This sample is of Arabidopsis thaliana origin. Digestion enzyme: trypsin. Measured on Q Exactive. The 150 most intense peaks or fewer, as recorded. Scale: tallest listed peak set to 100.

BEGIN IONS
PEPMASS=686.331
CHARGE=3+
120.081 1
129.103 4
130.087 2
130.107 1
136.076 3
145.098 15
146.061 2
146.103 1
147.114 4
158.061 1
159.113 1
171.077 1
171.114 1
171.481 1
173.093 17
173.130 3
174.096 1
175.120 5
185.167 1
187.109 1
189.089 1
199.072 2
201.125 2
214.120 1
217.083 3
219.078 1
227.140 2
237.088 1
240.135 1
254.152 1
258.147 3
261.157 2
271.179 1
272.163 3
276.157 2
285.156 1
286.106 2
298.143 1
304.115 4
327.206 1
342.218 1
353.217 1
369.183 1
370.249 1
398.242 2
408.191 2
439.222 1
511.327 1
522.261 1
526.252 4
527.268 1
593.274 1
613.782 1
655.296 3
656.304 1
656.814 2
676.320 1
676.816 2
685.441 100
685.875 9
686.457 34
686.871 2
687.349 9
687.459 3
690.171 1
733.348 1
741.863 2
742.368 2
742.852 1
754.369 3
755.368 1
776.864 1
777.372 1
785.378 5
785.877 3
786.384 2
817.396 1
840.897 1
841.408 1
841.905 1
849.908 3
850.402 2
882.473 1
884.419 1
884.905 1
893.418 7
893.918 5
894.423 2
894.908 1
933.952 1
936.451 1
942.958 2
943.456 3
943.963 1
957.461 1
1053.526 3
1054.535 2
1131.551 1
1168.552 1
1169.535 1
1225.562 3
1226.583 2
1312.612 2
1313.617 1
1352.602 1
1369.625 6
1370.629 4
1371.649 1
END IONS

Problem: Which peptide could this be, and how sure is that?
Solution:
1) TAVSESLGSGDGNKVESYEK (99%)

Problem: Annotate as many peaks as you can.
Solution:
* 147.11 = y1+ +K
* 276.16 = y2+ +E
* 439.22 = y3+ +Y
* 526.25 = y4+ +S
* 655.30 = y5+ +E
* 754.37 = y6+ +V
* 882.47 = y7+ +K
* 1053.53 = y9+ +GN
* 527.27 = y9++
* 1168.55 = y10+ +D
* 1225.56 = y11+ +G
* 1312.61 = y12+ +S
* 656.81 = y12++
* 1369.63 = y13+ +G
* 741.86 = y14++ +L
* 785.38 = y15++ +S
* 849.91 = y16++ +E
* 893.42 = y17++ +S
* 942.96 = y18++ +V
* 173.09 = b2+ +TA
* 272.16 = b3+ +V
* 129.10 = y1-H2O+
* 130.09 = y1-NH3+
* 258.15 = y2-H2O+
* 1352.60 = y13-NH3+
* 676.32 = y13-H2O++
* 676.82 = y13-NH3++
* 733.35 = y14-NH3++
* 776.86 = y15-NH3++
* 840.90 = y16-H2O++
* 884.42 = y17-H2O++
* 884.91 = y17-NH3++
* 933.95 = y18-H2O++
* 254.15 = b3-H2O+
* 145.10 = a2+
* 159.11 = internal-VS-CO
* 171.11 = internal-AV
* 173.13 = internal-SL-CO
* 187.11 = internal-VS
* 189.09 = internal-SE-CO
* 199.07 = internal-SE-H2O
* 201.13 = internal-SL
* 217.08 = internal-SE
* 286.11 = internal-SES-H2O
* 304.12 = internal-SES
* 342.22 = internal-NKV
* 136.08 = Y immonium
* 130.11 = y1-H2O+ isotope
* 146.10 = a2+ isotope
* 174.10 = b2+ isotope
* 656.30 = y5+ isotope
* 742.37 = y14++ isotope
* 755.37 = y6+ isotope
* 777.37 = y15-NH3++ isotope
* 785.88 = y15++ isotope
* 786.38 = y15++ 2nd isotope
* 850.40 = y16++ isotope
* 893.92 = y17++ isotope
* 894.42 = y17++ 2nd isotope
* 943.46 = y18++ isotope
* 943.96 = y18++ 2nd isotope
* 1054.54 = y9+ isotope
* 1313.62 = y12+ isotope
* 1370.63 = y13+ isotope

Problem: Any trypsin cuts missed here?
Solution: Missed sites: 1, after K14.

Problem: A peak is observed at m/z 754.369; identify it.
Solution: At m/z 754.369 the ion is y6+, which denotes the last 6 residues (VESYEK), charge 1+.